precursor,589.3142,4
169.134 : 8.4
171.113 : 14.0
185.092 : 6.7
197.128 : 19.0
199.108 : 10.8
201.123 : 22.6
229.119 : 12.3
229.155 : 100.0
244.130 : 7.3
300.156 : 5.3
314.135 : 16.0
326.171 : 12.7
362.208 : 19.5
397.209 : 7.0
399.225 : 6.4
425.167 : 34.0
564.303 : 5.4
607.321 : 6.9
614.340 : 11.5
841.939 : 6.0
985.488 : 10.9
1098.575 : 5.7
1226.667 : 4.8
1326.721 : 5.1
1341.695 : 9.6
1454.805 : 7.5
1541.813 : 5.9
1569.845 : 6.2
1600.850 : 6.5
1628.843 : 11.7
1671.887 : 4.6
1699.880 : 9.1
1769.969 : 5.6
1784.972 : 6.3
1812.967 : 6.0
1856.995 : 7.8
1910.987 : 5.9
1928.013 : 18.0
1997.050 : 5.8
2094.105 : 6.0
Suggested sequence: TPDLASSIDKLGENAKKNGWPL (90%)
Formula: C104H168N28O34 | Theoretical neutral mass: 2353.2278 Da | Precursor mass error: -0.0 ppm | Species: Caenorhabditis elegans | Measured neutral mass: 2353.228 Da
Interpreted peaks: {"y2": 229.16, "y11^2+": 607.32, "y12": 1326.72, "y13": 1454.81, "y14": 1569.85, "y16": 1769.97, "y17": 1857.00, "y18": 1928.01, "b2": 199.11, "b3": 314.14, "y18-17": 1910.99, "a2": 171.11, "SI internal": 201.12, "DL internal": 229.12, "DK internal": 244.13, "DLA internal": 300.16, "PDL internal": 326.17, "PDLA internal": 397.21}

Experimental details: The biological source of the sample is Caenorhabditis elegans. The sample: strain: syp-4::ha(ie29); gfp::cosa-1(meIs8); genotype: HA-tagged SYP-4, GFP-tagged COSA-1; material: meiotic nuclei from germline; time: young adult (48 hours after L1); medium: peptone-enriched nematode growth medium with E. coli OP50; treatment: bait: anti-HA antibody (SYP-4::HA); extract: anti-HA immunoprecipitation, in-gel digestion. Proteins were digested with chymotrypsin.